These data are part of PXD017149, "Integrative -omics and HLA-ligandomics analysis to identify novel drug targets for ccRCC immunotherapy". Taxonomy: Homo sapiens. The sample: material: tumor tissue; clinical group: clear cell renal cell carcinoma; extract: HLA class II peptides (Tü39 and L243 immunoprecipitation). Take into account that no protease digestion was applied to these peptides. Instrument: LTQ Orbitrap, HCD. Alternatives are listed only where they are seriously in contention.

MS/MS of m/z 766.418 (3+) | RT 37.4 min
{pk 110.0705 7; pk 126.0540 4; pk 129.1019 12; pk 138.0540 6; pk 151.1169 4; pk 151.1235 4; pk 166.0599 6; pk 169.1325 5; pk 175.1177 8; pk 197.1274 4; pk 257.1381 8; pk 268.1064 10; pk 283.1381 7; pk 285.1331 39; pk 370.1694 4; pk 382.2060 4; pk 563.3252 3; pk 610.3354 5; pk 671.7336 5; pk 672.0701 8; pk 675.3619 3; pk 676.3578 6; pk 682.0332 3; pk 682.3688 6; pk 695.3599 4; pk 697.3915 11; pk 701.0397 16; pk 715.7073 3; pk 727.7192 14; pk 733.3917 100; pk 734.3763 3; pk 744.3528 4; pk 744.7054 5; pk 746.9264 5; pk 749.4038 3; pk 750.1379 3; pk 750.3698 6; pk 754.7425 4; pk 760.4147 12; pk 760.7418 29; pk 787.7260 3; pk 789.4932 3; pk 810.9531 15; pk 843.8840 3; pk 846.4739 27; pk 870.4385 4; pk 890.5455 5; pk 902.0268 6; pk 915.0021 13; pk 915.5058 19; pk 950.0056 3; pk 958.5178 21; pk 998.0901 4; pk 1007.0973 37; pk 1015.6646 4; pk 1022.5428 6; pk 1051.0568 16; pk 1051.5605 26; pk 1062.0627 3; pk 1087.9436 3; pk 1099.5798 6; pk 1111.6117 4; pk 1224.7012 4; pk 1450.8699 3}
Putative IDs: {"VPGQSHAQVTWHKRGGSLPVR": "99%"}
Modifications: none
Monoisotopic mass: 2296.2301 Da
Matched intensity: 59%
Bonds covered: 10 of 20
From protein: Basement membrane-specific heparan sulfate proteoglycan core protein (HSPG2, P98160)
Location: 2364-2384
Protein's organism: Homo sapiens
Measured neutral mass: 2296.232 Da
Order not shown by the fragments: T10-V20
Fragment assignments:
| m/z | ion |
|---|---|
| 175.1177 | y(1) |
| 697.3915 | y(12)^2+ |
| 746.9264 | y(13)^2+ |
| 810.9531 | y(14)^2+ |
| 846.4739 | y(15)^2+ |
| 915.0021 | y(16)^2+ |
| 958.5178 | y(17)^2+ |
| 1022.5428 | y(18)^2+ |
| 682.0332 | y(18)^3+ |
| 1051.0568 | y(19)^2+ |
| 701.0397 | y(19)^3+ |
| 1099.5798 | y(20)^2+ |
| 733.3917 | y(20)^3+ |
| 197.1274 | b(2) |
| 382.2060 | b(4) |
| 1062.0627 | b(20)^2+ |
| 950.0056 | y(17)-NH3^2+ |
| 169.1325 | a(2) |
| 760.4147 | parent-H2O^3+ |
| 760.7418 | parent-NH3^3+ |
| 283.1381 | int PGQ |
| 370.1694 | int PGQS |
| 110.0705 | immonium H |
| 682.3688 | y(18)^3+ isotope |
| 915.5058 | y(16)^2+ isotope |
| 1051.5605 | y(19)^2+ isotope |